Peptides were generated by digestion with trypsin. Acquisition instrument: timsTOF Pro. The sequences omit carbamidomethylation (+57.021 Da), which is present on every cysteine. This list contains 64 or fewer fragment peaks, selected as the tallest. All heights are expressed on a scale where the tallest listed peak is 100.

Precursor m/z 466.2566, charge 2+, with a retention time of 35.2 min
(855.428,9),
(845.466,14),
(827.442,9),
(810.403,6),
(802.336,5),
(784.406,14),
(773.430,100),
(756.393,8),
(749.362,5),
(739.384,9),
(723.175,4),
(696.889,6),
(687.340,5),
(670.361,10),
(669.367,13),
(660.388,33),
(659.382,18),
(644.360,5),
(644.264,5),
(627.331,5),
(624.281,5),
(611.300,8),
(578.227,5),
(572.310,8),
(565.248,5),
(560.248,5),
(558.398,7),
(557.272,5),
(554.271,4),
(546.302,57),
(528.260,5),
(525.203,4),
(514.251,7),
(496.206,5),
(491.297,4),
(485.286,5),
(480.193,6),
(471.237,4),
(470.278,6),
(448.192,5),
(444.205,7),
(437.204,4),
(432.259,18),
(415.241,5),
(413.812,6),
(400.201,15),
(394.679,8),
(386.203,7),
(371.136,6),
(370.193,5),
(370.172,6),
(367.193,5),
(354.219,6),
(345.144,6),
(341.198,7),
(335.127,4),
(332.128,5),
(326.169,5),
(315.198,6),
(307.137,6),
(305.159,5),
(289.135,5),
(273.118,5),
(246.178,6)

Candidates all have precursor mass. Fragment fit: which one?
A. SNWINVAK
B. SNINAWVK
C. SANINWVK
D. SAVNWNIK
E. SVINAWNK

Best fit: C
b and y ions matched: 0 for A, 2 for B, 7 for C, 1 for D and 0 for E.

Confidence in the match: 99%
Peak assignments: y2 at 246.18, y3 at 432.26, y4 at 546.30, y5 at 659.38, y6 at 773.43, b3 at 273.12, b4 at 386.20, y6-NH3 at 756.39, y7-NH3 at 827.44